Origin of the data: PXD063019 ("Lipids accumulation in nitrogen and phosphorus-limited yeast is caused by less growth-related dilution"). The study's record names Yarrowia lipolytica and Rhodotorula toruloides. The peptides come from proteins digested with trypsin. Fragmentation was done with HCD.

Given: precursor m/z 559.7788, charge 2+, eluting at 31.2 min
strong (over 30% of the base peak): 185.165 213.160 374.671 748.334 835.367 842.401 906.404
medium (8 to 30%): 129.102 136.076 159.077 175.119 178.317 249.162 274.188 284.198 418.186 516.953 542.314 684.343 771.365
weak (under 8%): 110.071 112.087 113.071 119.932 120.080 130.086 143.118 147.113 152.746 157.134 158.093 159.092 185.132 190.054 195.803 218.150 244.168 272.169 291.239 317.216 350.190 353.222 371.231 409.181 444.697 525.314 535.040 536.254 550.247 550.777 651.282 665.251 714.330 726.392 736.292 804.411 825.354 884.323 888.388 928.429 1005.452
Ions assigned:
| m/z | ion |
|---|---|
| 175.12 | y1 +R |
| 274.19 | y2 +V |
| 536.25 | y4 +M[+15.9949]D |
| 651.28 | y5 +D |
| 748.33 | y6 +P |
| 374.67 | y6^2 |
| 835.37 | y7 +S |
| 418.19 | y7^2 |
| 906.40 | y8 +A |
| 213.16 | b2 +VL |
| 284.20 | b3 +A |
| 371.23 | b4 +S |
| 158.09 | y1-17 |
| 771.37 | y7-64 |
| 409.18 | y7-18^2 |
| 842.40 | y8-64 |
| 888.39 | y8-18 |
| 444.70 | y8-18^2 |
| 353.22 | b4-18 |
| 185.17 | a2 |
| 550.78 | parent-18^2 |
| 159.08 | int. AS |
| 112.09 | imm(R-17) |
First choice: VLASPDM[+15.9949]DVR
Confidence: 0.99
PTMs: oxidation on M7
Mass error: -0.6 ppm